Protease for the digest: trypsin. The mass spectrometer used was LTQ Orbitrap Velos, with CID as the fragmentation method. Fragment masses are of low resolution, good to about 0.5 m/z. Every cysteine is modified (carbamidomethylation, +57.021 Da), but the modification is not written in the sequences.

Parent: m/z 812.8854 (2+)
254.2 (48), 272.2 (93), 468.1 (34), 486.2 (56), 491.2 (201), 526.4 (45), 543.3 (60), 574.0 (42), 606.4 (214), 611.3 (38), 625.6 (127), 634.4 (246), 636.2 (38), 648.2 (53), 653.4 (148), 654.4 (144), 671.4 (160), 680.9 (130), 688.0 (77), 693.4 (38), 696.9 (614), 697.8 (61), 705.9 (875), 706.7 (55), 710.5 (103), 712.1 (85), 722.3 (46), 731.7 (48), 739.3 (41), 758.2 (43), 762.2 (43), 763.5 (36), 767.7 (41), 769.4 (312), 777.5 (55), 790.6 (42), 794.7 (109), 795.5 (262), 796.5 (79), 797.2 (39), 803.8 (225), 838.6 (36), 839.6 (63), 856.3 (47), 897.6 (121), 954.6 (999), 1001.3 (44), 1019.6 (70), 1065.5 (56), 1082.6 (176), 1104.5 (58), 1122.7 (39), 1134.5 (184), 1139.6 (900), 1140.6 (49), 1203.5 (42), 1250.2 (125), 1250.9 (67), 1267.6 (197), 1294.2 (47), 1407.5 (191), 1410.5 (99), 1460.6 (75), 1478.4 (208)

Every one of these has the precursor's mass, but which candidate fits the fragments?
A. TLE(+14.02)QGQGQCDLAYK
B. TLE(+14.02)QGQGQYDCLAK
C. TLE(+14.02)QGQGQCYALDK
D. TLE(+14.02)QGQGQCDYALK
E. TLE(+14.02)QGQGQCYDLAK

Answer: B (TLE(+14.02)QGQGQYDCLAK). Count of matched b and y ions: 15 for A, 21 for B, 16 for C, 16 for D and 17 for E.

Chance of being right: 90%
Annotated peaks: b4 (486.2); y4 (491.2); b5-NH3 (526.4); b5 (543.3); y5 (606.4); y11-H2O++ (625.6); y11++ (634.4); b6-H2O (653.4); b6 (671.4); y12-H2O++ (696.9); y12++ (705.9); b7-H2O (710.5); y6 (769.4); p-H2O++ (803.8); b8-H2O (838.6); b8 (856.3); y7 (897.6); y8 (954.6); b9 (1019.6); y9-NH3 (1065.5); y9 (1082.6); b10 (1134.5); y10 (1139.6); y10 isotope (1140.6); y11 (1267.6); b12 (1407.5); y12 (1410.5); b13-H2O (1460.6)